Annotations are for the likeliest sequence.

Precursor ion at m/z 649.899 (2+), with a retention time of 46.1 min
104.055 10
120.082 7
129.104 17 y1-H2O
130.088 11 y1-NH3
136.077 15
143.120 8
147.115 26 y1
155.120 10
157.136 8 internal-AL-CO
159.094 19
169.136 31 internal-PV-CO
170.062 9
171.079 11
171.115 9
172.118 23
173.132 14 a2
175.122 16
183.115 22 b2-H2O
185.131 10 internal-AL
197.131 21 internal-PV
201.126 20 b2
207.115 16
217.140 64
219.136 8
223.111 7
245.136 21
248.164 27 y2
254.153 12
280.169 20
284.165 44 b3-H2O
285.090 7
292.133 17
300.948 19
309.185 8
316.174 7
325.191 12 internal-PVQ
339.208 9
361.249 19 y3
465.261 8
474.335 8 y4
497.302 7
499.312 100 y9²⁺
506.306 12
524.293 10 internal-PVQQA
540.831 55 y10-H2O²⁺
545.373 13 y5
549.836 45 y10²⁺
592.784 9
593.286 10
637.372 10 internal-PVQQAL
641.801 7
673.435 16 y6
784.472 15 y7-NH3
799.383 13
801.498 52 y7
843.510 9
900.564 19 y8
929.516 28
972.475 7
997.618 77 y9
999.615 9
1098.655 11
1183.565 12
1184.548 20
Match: LSTPVQQALLTK, confident
Modifications: none
Elemental formula: C58H103N15O18
Monoisotopic mass: 1297.7606 Da
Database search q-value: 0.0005

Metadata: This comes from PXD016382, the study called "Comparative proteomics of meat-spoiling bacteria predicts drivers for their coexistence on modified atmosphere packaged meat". The proteins underwent trypsin digestion. Fragmentation: HCD; instrument: Q Exactive HF-X.